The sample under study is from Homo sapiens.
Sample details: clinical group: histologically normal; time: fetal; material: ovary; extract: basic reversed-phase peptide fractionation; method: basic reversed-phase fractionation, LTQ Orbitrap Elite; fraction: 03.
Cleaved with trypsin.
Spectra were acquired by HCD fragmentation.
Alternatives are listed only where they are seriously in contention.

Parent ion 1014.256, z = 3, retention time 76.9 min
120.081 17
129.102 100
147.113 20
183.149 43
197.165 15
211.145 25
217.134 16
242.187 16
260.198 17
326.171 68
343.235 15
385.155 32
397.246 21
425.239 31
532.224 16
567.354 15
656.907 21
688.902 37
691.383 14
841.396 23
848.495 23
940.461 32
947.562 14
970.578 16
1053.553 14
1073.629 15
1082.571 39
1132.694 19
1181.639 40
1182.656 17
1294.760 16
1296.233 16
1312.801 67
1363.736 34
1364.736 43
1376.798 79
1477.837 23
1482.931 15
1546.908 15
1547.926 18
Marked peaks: y1-H2O+ = 129.10, y12+ = 1376.80, internal PID = 326.17, y12-CH4SO+ = 1312.80, internal LP-CO = 183.15, b13-NH3+ = 1364.74, b11+ = 1181.64, b10+ = 1082.57, y12++ = 688.90, b13-H2O+ = 1363.74, internal PIDV = 425.24, internal LP = 211.15, y7+ = 848.50, y12-CH4SO++ = 656.91, y1+ = 147.11, y2+ = 260.20, imm F = 120.08, b2+ = 242.19, y14+ = 1546.91, y3-CH4SO+ = 343.24, b5+ = 567.35, y8+ = 947.56, b13++ = 691.38
Proposed peptide: KLPIDVTEGEVISLGLPFGKVTNLLM[+15.9949]LK - fairly confident
Monoisotopic mass: 3039.7294 Da | Share of listed intensity explained: 71% | Backbone bonds with an ion: 11 of 27 | Source protein: Polypyrimidine tract-binding protein 1 (PTBP1, P26599) | Protein positions: 65-92 | Organism: Homo sapiens | Neutral mass: 3039.746 Da | Order not fixed by the main ion series: K1-L2, P3-D5, V6-E10, I12-S13, G15-L16, P17-K20, T22-M26